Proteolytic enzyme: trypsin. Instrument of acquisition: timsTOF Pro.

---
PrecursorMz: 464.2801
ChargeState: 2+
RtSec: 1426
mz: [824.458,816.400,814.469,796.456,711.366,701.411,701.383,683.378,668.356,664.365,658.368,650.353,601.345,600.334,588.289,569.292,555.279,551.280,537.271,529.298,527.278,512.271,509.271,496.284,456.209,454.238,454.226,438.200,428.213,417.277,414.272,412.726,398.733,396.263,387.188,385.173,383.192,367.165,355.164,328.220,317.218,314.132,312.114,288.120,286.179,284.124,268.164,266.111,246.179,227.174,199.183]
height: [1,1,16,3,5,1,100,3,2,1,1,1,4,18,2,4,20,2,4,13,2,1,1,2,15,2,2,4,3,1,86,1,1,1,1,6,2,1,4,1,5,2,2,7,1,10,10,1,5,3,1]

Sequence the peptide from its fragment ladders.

Precursor m/z 464.2801 at 2+ works out to 926.546 Da neutral mass.

Reading the y ions from the C-terminus, with water plus a proton (19.018) as the start:
y2 246.179: +227.161 = a gap (could be K + V, in either order)
y3 317.218: +71.039 = A
y4 414.272: +97.054 = P
y5 529.298: +115.026 = D
y6 600.334: +71.036 = A
y7 701.383: +101.049 = T
y8 814.469: +113.086 = L/I
From the final y ion to the whole peptide (MH+): 113.08 = L/I

b series | from N-terminus | start H+ (1.007):
b2 227.174: +226.167 = tentatively L/I + L/I
b3 328.220: +101.046 = T

Partial sequence: LLTADPA[227.161]. L = Leu or Ile.

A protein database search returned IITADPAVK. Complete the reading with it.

The gap of 227.161 is VK, calculated 227.163.
Calculated mass 926.544 Da; observed 926.546 Da.

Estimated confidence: 99%
Interpreted peaks:
701.38: y(7)
414.27: y(4)
600.33: y(6)
814.47: y(8)
529.30: y(5)
284.12: internal ADP
268.16: internal PAV
288.12: internal TAD
385.17: internal TADP
246.18: y(2)
317.22: y(3)
796.46: y(8)-H2O
683.38: y(7)-H2O
227.17: b(2)
383.19: internal DPAV
496.28: b(5)-H2O
664.37: b(7)-H2O
328.22: b(3)
396.26: y(4)-H2O
512.27: y(5)-NH3
398.73: y(8)-H2O++
199.18: a(2)